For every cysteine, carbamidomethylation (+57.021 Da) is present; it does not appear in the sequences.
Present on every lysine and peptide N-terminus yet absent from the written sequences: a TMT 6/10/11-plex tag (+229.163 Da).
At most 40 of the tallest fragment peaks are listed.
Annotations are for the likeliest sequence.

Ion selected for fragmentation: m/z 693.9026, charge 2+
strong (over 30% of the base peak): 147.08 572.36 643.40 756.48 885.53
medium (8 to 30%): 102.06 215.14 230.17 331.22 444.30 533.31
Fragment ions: y1 +Q 147.08; b1 +T 331.22; b2 +L 444.30; b3 +Q 572.36; b4 +A 643.40; b5 +L 756.48; b6 +E 885.53; Imm-E 102.06; tag ion 230.17
Interpretation: TLQALEIELQ (99%)
Mods: only the fixed ones
Calculated monoisotopic mass: 1385.7969 Da
Precursor error: -4.5 ppm
Matched intensity: 96%
Cleavages seen: 7 of 9
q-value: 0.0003
Observed mass: 1385.791 Da
Peptide ends: one end was not made by the enzyme
Order not fixed by the main ion series: I7-L9

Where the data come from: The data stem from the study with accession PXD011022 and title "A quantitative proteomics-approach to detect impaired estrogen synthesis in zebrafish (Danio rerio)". organism=Danio rerio. Recorded for this sample: material: liver; time: 21 days exposure. Cleavage enzyme: trypsin. Which instrument? Q Exactive.